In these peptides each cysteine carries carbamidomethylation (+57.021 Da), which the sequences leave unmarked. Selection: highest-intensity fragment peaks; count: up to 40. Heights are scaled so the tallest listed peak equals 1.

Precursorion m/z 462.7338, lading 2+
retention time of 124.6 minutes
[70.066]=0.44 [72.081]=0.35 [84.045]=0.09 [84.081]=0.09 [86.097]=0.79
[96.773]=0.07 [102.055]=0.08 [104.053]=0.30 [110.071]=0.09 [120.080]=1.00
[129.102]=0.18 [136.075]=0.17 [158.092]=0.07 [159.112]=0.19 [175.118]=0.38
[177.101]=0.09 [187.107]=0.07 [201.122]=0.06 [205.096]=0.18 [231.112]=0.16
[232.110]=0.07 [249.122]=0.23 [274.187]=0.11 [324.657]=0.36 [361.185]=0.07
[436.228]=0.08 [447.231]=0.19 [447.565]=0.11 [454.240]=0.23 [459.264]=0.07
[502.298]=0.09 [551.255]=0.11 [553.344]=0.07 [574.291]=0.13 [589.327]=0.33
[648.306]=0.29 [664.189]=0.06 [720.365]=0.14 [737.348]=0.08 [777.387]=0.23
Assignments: 175.12 y1; 274.19 y2; 502.30 y4; 589.33 y5; 720.37 y6; 777.39 y7; 205.10 b2; 158.09 y1-NH3; 177.10 a2; 159.11 internal SV-CO; 187.11 internal SV; 72.08 imm(V); 84.05 imm(E-H2O); 102.06 imm(E); 104.05 imm(M); 120.08 imm(F)
Proposed sequence: FGMSVEVR [0.99]
PTMs: none
Theoretical neutral mass: 923.4535 Da
Mass error: -0.5 ppm
Matched intensity: 47%
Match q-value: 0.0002
Measured neutral mass: 923.453 Da

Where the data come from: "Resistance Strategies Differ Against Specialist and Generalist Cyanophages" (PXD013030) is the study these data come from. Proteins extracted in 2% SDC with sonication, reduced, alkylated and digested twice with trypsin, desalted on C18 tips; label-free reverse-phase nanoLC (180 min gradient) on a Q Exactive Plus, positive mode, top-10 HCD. Conditions of this sample: organism: Synechococcus; treatment: cyanophage infection. Protein cleavage by trypsin. Fragmented by HCD.